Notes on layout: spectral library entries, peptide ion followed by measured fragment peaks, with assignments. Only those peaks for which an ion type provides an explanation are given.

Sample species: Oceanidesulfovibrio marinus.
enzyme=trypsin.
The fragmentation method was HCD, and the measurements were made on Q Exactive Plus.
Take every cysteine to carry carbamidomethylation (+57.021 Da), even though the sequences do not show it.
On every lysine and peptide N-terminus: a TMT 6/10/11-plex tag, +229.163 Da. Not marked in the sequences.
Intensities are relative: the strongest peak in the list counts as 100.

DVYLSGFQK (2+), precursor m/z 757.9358
120.081 8 Imm-F
136.075 7 Imm-Y
230.170 100 tag ion
345.196 63 b1
376.274 52 y1
416.272 15 a2
444.264 44 b2
504.333 25 y2
607.328 48 b3
651.401 7 y3
708.424 25 y4
720.411 32 b4
748.927 14 prec-H2O²⁺
749.427 16 prec-H2O²⁺ M+1
795.455 46 y5
807.444 15 b5
864.469 9 b6
908.541 25 y6
1011.538 8 b7
1071.603 26 y7
1139.590 8 b8
1170.671 16 y8
Certainty: near certain, 99%